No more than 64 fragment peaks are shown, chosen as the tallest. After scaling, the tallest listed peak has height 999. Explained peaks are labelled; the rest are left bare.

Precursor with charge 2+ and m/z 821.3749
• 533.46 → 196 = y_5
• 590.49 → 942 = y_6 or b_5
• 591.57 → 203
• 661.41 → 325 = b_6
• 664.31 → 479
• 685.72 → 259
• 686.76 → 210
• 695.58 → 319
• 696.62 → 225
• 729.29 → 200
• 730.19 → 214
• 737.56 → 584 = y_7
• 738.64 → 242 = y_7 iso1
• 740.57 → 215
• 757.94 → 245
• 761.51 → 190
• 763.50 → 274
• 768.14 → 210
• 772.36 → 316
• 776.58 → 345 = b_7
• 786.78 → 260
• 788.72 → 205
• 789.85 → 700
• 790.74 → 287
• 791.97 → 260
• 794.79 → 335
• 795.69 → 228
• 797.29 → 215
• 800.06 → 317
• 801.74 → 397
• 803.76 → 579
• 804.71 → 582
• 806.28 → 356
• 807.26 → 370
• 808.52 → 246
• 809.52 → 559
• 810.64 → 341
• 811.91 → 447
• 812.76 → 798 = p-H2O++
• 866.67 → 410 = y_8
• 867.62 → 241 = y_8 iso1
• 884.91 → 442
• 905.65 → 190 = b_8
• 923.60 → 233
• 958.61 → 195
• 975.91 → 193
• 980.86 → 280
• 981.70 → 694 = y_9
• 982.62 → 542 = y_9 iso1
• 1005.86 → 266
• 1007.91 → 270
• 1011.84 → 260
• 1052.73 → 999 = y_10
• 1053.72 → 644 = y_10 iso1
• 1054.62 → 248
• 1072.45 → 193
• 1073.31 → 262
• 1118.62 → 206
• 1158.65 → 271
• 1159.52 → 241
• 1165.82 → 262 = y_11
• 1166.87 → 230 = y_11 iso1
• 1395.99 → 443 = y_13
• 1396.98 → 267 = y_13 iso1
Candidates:
1) VM[+15.9949]DDLADEFGSGTLR: 0.99
Mods: oxidation on M2
Chemical formula: C68H108N18O27S
Mass error: +0.0 ppm
Bonds covered: 7 of 14
Neutral mass: 1640.735 Da
Residues whose order the peaks leave open: V1-M2, F9-G10, S11-R15

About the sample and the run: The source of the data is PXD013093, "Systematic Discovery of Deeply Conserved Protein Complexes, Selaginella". Material from Selaginella moellendorffii was analysed. Native extract in Tris/NaCl/NP40 buffer; SEC or triple-column ion exchange (PolyWax, PolyWax, PolyCAT) HPLC fractionation; SP3 or ultrafiltration buffer exchange, reduction/alkylation, trypsin digest, C18 desalting; 75 min data-dependent LC-MS/MS on Orbitrap Fusion/Lumos. Sample conditions: run type: fraction series; material: green tissue; extract: native protein extract, size exclusion chromatography; fraction: SEC fraction 20. The enzyme used for digestion was trypsin. Note that the instrument was Orbitrap Fusion Lumos. Fragment masses are of low resolution, good to about 0.5 m/z.